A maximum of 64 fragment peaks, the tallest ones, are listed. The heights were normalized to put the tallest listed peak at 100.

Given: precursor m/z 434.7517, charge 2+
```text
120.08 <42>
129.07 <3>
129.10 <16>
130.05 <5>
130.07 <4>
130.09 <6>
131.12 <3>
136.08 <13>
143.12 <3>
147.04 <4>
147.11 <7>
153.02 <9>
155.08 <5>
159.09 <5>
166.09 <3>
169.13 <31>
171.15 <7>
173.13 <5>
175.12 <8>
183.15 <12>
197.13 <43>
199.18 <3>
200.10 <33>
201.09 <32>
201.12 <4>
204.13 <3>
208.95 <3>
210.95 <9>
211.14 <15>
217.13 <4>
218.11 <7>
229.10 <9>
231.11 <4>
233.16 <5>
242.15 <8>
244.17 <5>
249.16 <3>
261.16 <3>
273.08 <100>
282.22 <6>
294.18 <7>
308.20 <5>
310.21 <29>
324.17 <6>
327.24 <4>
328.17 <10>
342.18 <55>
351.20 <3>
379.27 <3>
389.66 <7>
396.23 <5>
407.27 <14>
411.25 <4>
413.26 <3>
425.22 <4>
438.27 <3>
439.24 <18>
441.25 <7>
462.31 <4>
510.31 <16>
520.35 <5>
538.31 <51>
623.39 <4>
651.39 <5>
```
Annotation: 218.11 is y2, 229.10 is b2, 342.18 is b3, 439.24 is b4, 538.31 is b5, 651.39 is b6, 200.10 is y2-H2O, 201.09 is y2-NH3, 324.17 is b3-H2O, 510.31 is a5, 623.39 is a6, 308.20 is PIP internal, 310.21 is IPV internal, 407.27 is PIPV internal, 438.27 is PVIQ internal, 520.35 is PIPVI internal
Putative IDs:
1) MPIPVIQA (95%)
Chemical formula: C40H69N9O10S; Monoisotopic mass: 867.4888 Da; Intensity explained: 39%; Bond coverage: 5 of 7; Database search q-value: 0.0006; Precursor neutral mass: 867.489 Da; Cleavage: one end was not made by the enzyme; Residues the ladder does not order: M1-P2, Q7-A8

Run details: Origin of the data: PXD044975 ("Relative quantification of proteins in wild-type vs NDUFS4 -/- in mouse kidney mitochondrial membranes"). The origin of the sample is Mus musculus. The study examines how loss of complex I subunit NDUFS4, in a mouse model of Leigh syndrome, affects complex I structure, assembly and function. This dataset gives label-free relative quantification of proteins in kidney mitochondrial membranes from wild-type and ndufs4 knockout littermates, with repeated injections of one sample per genotype. The enzyme used for digestion was trypsin. The measurements used Q Exactive HF as the mass spectrometer and HCD for fragmentation.